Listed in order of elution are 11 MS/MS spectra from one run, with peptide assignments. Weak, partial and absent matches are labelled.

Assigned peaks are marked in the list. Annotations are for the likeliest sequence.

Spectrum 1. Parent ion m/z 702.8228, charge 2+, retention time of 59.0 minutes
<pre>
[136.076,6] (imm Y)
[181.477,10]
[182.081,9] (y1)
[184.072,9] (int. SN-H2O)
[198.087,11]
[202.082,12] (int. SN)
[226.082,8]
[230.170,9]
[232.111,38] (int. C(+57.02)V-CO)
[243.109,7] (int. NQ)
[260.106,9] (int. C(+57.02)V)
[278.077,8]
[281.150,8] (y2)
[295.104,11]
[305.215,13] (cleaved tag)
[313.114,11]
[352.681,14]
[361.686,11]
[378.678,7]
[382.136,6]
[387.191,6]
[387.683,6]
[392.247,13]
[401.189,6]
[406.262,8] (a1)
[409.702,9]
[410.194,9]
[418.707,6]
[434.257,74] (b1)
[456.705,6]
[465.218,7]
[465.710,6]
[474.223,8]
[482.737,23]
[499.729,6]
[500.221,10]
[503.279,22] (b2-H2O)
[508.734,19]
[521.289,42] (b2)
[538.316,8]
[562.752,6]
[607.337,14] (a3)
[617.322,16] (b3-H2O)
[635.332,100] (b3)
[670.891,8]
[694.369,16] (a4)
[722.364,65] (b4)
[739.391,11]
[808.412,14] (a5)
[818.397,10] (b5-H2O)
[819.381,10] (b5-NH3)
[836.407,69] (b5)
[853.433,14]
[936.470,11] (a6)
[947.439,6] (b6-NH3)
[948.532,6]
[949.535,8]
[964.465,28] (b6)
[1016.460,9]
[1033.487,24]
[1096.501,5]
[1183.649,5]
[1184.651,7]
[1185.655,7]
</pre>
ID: (+304.21)-ESNSNQC(+57.02)VY, 0.99
PTMs: a TMTpro tag on the N-terminus and carbamidomethylation on C7
Cleavages seen: 8 of 8
Cleavage: one end was not made by the enzyme

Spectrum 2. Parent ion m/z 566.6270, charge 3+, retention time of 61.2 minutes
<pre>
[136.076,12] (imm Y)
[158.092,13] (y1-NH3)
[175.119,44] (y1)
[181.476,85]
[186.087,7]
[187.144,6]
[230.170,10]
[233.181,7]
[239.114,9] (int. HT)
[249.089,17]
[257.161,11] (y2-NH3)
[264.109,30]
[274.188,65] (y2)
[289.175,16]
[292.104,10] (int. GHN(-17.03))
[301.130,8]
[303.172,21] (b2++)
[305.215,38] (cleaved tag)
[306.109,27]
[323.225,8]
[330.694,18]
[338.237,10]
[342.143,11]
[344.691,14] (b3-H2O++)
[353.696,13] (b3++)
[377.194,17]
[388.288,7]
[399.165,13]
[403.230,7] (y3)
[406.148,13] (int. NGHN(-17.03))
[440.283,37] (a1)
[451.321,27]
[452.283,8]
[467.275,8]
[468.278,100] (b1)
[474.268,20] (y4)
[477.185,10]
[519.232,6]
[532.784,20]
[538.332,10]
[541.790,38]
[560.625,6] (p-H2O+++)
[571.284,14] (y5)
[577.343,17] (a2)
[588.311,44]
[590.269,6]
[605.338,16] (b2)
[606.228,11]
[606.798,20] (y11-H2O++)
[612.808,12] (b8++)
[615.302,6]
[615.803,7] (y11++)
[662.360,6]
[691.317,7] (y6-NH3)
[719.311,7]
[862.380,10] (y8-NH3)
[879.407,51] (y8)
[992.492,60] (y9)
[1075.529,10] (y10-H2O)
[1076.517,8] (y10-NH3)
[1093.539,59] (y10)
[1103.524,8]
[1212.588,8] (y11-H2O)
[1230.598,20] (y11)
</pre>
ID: (+304.21)-YHTINGHN(-17.03)AEVR, 0.65; (+304.21)-YHTIN(-17.03)GHNAEVR, 0.10

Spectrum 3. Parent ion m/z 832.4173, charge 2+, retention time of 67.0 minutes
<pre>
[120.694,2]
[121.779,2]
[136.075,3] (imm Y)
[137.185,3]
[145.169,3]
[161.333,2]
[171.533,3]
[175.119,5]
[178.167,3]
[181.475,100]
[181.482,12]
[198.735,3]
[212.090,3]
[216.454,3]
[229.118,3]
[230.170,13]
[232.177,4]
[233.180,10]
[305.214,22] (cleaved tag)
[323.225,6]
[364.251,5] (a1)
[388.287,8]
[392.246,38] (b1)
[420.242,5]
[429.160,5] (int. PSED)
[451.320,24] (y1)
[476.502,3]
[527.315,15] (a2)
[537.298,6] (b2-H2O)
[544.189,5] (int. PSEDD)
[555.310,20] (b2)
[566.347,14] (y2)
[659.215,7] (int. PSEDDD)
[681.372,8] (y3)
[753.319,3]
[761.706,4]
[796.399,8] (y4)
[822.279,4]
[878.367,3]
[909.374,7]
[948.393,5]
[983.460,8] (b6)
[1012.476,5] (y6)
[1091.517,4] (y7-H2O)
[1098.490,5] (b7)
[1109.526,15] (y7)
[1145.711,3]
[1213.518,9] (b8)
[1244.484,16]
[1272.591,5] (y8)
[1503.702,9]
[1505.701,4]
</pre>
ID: (+304.21)-SYPSEDDDK(+304.21), 0.99
PTMs: a TMTpro tag on the N-terminus and a TMTpro tag on K9
Cleavages seen: 7 of 8
Cleavage: one end was not made by the enzyme

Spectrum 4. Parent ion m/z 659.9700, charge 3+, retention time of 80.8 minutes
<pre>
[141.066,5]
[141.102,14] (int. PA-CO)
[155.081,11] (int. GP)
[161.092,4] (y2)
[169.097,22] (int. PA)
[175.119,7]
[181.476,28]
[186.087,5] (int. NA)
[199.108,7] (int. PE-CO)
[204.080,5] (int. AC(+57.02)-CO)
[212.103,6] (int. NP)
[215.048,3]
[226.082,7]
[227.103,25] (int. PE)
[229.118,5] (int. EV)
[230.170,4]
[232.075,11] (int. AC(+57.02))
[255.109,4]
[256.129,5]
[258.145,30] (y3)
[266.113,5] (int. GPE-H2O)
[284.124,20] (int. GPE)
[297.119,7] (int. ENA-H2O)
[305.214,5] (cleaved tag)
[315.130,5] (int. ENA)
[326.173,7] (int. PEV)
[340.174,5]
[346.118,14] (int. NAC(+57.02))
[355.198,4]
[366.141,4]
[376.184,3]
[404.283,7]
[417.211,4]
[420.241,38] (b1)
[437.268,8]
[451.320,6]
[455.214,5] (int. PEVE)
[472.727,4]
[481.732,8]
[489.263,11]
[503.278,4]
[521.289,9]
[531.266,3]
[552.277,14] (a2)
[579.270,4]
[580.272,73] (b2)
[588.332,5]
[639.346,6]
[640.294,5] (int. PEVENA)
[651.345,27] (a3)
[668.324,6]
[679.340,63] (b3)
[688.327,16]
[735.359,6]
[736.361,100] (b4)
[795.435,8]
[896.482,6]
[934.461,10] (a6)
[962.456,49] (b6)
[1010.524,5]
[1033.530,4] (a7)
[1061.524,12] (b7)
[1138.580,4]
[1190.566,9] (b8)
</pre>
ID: (+304.21)-DC(+57.02)VGPEVENAC(+57.02)ANPAA, 0.99
PTMs: a TMTpro tag on the N-terminus, carbamidomethylation on C2 and carbamidomethylation on C11
Cleavages seen: 9 of 15
Cleavage: one end was not made by the enzyme

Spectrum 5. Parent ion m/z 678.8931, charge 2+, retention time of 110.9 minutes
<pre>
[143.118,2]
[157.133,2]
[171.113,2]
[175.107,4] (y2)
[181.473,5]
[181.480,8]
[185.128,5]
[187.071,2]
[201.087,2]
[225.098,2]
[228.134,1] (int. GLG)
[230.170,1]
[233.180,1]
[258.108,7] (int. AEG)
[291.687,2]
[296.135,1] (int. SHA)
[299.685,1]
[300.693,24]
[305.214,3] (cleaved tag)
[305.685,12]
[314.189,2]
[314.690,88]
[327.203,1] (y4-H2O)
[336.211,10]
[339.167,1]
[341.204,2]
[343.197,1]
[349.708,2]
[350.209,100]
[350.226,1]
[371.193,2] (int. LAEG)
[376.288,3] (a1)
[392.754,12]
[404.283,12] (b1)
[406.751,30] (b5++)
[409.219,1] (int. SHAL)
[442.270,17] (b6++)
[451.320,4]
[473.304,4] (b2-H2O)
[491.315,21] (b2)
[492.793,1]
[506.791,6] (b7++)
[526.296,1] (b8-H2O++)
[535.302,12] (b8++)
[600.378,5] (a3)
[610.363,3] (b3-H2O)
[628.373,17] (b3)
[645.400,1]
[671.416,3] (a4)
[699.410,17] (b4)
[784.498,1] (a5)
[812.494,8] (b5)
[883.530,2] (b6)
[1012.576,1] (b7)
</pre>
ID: (+304.21)-VSHALAEGLGV, 0.99
PTMs: a TMTpro tag on the N-terminus
Cleavages seen: 9 of 10
Cleavage: one end was not made by the enzyme

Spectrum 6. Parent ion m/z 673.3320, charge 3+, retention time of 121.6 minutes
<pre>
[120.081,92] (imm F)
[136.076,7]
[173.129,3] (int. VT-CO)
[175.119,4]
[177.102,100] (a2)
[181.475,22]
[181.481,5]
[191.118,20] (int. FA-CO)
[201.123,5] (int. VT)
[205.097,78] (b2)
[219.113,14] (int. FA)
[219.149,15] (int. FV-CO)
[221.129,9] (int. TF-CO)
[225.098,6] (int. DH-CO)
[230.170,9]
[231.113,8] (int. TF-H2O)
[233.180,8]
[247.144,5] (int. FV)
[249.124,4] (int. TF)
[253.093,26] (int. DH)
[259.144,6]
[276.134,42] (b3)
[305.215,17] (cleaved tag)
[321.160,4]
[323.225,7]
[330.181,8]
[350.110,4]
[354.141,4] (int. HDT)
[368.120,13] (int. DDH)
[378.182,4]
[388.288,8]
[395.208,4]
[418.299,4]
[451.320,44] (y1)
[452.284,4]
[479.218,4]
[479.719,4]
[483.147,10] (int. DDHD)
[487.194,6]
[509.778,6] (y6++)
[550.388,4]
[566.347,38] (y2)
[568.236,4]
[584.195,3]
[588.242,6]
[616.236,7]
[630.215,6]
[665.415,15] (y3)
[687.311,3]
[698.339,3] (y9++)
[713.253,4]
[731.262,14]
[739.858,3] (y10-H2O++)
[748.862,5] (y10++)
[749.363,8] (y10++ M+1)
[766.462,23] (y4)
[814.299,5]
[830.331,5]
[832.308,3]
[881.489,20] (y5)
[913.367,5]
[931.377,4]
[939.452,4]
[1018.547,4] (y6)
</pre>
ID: GFAFVTFDDHDTVDK(+304.21), 0.99
PTMs: a TMTpro tag on K15
Cleavages seen: 10 of 14

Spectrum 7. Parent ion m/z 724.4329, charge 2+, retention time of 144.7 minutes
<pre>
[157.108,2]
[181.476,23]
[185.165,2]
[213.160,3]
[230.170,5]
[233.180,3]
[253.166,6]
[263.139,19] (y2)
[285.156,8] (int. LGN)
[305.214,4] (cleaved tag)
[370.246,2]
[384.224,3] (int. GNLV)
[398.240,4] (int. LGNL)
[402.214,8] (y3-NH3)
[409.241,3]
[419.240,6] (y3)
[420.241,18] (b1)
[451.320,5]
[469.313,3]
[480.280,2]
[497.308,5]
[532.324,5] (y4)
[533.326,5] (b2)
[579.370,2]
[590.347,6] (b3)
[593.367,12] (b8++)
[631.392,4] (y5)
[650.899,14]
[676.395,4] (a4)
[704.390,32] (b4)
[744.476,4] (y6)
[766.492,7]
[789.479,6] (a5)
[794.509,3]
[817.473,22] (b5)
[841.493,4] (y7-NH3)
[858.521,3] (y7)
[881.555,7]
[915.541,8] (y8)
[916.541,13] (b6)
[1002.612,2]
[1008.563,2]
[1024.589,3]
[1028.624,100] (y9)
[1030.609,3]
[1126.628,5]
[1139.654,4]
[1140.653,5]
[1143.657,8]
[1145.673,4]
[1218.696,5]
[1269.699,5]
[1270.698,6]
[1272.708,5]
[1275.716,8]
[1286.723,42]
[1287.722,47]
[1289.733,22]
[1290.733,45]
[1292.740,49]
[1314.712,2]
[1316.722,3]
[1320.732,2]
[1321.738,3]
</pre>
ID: (+304.21)-DLGNLVLRPF, 0.99
PTMs: a TMTpro tag on the N-terminus
Cleavages seen: 8 of 9
Cleavage: one end was not made by the enzyme

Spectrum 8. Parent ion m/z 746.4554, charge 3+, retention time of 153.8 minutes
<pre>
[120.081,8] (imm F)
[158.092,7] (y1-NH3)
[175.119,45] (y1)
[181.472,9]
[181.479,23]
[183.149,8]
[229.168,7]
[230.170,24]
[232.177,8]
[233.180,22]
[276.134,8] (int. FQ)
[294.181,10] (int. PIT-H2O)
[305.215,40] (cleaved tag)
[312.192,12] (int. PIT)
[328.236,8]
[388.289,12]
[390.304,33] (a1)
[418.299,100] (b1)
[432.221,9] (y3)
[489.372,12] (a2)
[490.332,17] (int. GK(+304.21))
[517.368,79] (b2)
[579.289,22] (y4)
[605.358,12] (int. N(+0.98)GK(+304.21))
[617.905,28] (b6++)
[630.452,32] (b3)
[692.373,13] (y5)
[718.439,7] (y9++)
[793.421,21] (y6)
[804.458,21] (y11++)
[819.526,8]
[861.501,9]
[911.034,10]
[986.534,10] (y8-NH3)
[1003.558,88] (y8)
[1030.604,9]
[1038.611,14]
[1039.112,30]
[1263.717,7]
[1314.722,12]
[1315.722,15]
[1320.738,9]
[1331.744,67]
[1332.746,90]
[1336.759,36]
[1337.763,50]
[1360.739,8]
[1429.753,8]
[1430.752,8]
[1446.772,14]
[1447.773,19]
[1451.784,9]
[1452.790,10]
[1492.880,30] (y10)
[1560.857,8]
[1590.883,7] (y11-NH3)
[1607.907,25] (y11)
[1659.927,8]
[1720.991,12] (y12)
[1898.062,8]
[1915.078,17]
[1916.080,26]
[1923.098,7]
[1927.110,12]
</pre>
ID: (+304.21)-LVIN(+0.98)GK(+304.21)PITIFQER, 0.98
PTMs: a TMTpro tag on the N-terminus, deamidation on N4 and a TMTpro tag on K6
Cleavages seen: 11 of 13

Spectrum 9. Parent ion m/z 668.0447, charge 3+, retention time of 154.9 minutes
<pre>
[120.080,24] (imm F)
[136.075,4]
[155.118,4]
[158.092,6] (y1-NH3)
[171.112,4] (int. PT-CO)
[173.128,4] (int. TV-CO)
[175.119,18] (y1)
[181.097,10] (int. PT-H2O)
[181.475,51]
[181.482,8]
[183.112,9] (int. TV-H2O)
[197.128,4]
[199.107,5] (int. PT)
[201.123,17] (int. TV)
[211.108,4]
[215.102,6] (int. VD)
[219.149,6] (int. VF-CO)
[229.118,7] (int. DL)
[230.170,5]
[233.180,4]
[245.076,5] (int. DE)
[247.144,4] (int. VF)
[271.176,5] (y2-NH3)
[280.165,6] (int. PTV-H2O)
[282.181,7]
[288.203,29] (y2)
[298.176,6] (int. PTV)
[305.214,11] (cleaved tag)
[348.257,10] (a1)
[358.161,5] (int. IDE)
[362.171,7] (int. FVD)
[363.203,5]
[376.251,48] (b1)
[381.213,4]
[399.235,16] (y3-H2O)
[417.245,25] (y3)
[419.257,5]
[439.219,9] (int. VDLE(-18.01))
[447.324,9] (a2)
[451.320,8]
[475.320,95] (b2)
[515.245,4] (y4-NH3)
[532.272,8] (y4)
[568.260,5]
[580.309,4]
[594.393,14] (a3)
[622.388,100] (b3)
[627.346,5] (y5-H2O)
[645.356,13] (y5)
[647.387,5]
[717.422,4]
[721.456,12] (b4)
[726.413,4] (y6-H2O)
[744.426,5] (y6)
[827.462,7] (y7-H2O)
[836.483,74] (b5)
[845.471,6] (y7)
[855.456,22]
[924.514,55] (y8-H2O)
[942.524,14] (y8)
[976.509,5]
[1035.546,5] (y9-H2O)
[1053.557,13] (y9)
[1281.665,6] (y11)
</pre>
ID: (+304.21)-AVFVDLE(-18.01)PTVIDEIR, 0.45; (+304.21)-AVFVDLEPT(-18.01)VIDEIR, 0.40

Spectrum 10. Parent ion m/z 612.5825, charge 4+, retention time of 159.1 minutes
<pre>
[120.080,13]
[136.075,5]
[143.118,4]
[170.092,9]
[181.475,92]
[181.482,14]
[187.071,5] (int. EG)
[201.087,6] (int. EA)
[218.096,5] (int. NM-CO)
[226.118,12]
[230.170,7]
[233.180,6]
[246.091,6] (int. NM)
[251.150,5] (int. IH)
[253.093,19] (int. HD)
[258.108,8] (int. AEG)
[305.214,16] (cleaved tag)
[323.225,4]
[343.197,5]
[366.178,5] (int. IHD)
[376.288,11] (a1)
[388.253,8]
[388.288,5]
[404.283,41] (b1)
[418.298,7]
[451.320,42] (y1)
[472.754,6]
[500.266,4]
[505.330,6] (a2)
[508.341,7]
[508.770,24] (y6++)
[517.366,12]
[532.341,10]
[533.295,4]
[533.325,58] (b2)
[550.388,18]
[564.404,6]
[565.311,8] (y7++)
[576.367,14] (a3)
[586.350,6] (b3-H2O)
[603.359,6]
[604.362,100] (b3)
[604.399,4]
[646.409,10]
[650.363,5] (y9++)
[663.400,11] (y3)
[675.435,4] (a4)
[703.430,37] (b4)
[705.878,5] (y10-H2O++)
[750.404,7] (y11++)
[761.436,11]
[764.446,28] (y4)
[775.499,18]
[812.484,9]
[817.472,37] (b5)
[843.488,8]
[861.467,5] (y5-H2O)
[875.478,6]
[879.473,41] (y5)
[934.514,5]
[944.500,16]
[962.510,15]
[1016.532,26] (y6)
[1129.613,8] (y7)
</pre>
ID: (+304.21)-VEAVNMAEGIIHDTET(-18.01)K(+304.21), 0.40; (+304.21)-VEAVNMAEGIIHDT(-18.01)ETK(+304.21), 0.35; (+304.21)-VEAVNMAEGIIHDTE(-18.01)TK(+304.21), 0.15

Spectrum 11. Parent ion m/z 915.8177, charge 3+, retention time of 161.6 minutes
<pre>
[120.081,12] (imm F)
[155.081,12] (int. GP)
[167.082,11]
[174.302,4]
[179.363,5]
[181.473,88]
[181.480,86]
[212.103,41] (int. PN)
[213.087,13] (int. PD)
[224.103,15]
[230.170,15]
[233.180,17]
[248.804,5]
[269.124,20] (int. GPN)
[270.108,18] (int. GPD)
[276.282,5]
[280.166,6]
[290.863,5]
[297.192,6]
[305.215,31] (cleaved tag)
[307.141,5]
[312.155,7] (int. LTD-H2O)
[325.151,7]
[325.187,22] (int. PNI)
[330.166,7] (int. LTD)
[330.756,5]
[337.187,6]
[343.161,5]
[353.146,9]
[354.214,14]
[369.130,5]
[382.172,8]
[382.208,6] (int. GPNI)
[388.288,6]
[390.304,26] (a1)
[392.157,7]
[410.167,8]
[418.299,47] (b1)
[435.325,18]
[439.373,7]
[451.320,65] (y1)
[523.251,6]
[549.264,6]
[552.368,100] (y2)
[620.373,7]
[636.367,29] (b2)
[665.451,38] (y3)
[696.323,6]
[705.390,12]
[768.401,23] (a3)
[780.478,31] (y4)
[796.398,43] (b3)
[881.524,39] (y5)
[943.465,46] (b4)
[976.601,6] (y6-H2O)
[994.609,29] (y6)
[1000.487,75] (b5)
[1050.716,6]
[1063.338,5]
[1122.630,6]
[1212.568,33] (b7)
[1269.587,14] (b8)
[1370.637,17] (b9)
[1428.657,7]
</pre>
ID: (+304.21)-IW(+31.99)C(+57.02)FGPDGTGPNILTDITK(+304.21), 0.90
PTMs: a TMTpro tag on the N-terminus, dioxidation on W2, carbamidomethylation on C3 and a TMTpro tag on K19
Cleavages seen: 14 of 18

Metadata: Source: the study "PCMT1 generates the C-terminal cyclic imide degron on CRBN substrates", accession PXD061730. The study's record names Homo sapiens and Mus musculus. The proteins had been digested by trypsin. Mass spectrometer: Orbitrap Eclipse. Fragmentation method: HCD.